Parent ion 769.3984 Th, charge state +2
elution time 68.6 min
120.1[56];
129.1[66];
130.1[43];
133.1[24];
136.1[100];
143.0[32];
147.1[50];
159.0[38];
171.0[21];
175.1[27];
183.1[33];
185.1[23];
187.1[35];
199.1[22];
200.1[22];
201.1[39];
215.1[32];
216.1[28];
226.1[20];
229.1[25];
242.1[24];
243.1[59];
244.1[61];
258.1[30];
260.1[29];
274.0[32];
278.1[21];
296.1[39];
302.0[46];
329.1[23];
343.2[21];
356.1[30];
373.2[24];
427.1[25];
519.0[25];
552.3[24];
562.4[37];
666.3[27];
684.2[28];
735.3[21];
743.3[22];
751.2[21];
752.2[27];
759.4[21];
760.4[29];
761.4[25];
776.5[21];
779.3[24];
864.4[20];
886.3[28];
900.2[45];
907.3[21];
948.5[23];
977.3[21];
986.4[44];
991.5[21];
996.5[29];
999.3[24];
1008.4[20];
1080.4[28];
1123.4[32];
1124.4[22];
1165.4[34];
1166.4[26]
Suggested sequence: DE[Carbamidomethyl]LHNIQEELIK (30%); alternatively [Carbamidomethyl]-DELHNIQEELIK (25%); alternatively D[Carbamidomethyl]ELHNIQEELIK (20%)
Measured neutral mass: 1536.782 Da
Ion assignments for the first candidate:
120.1[56] ?;
129.1[66] ?;
130.1[43] ?;
133.1[24] ?;
136.1[100] ?;
143.0[32] ?;
147.1[50] y1+;
159.0[38] ?;
171.0[21] ?;
175.1[27] ?;
183.1[33] ?;
185.1[23] ?;
187.1[35] ?;
199.1[22] ?;
200.1[22] ?;
201.1[39] ?;
215.1[32] ?;
216.1[28] ?;
226.1[20] ?;
229.1[25] ?;
242.1[24] y2-H2O+;
243.1[59] ?;
244.1[61] ?;
258.1[30] ?;
260.1[29] y2+;
274.0[32] a2+;
278.1[21] ?;
296.1[39] ?;
302.0[46] b2+;
329.1[23] ?;
343.2[21] ?;
356.1[30] y3-NH3+;
373.2[24] y3+;
427.1[25] ?;
519.0[25] ?;
552.3[24] ?;
562.4[37] y9++;
666.3[27] b5+;
684.2[28] ?;
735.3[21] ?;
743.3[22] ?;
751.2[21] a6+;
752.2[27] ?;
759.4[21] y6+;
760.4[29] p-H2O++;
761.4[25] ?;
776.5[21] ?;
779.3[24] b6+;
864.4[20] ?;
886.3[28] ?;
900.2[45] ?;
907.3[21] b7+;
948.5[23] ?;
977.3[21] ?;
986.4[44] y8+;
991.5[21] ?;
996.5[29] ?;
999.3[24] ?;
1008.4[20] a8+;
1080.4[28] ?;
1123.4[32] y9+;
1124.4[22] y9+ M+1;
1165.4[34] b9+;
1166.4[26] b9+ M+1

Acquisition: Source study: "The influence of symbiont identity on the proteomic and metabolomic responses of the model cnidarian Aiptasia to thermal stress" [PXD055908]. Organism: Exaiptasia diaphana. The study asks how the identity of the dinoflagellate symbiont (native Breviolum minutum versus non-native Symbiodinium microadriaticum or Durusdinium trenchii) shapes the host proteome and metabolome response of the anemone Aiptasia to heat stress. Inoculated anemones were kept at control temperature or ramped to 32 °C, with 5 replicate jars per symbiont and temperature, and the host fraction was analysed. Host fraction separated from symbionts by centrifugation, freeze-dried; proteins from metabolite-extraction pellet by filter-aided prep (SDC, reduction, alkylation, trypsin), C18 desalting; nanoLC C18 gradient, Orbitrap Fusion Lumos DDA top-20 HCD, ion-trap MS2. The sample: material: host tissue fraction (symbionts removed). Cleaved with trypsin. Instrument: Orbitrap Fusion Lumos (fragmentation by HCD). Fragment tolerance: 0.5 m/z.